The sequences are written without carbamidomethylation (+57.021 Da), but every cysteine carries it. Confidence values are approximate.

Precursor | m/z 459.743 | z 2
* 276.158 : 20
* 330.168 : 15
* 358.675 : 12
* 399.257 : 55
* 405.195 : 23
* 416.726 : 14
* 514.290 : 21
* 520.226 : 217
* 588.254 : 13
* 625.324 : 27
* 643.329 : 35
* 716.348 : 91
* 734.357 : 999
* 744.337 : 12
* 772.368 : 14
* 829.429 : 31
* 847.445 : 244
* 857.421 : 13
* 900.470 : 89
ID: ALK[hydroxyisobutyryl]DEEK - probable
Elemental formula: C39H67N9O16
Monoisotopic mass: 917.4706 Da
Matched intensity: 93%
Bond coverage: 6 of 6
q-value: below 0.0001
Ions assigned: {"276.158": "y2", "330.168": "internal K[hydroxyisobutyryl]D", "358.675": "y5-18^2", "399.257": "b3", "405.195": "y3", "514.290": "b4", "520.226": "y4", "588.254": "internal K[hydroxyisobutyryl]DEE", "625.324": "b5-18", "643.329": "b5", "716.348": "y5-18", "734.357": "y5", "772.368": "b6", "829.429": "y6-18", "847.445": "y6"}

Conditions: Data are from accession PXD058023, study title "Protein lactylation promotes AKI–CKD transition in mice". Sample species: Mus musculus. Recorded for this sample: material: kidney. The protein sample was treated with trypsin for digestion. The mass spectrometer was timsTOF Pro. Where isotope peaks gave a fragment's charge, it was converted to its singly charged m/z.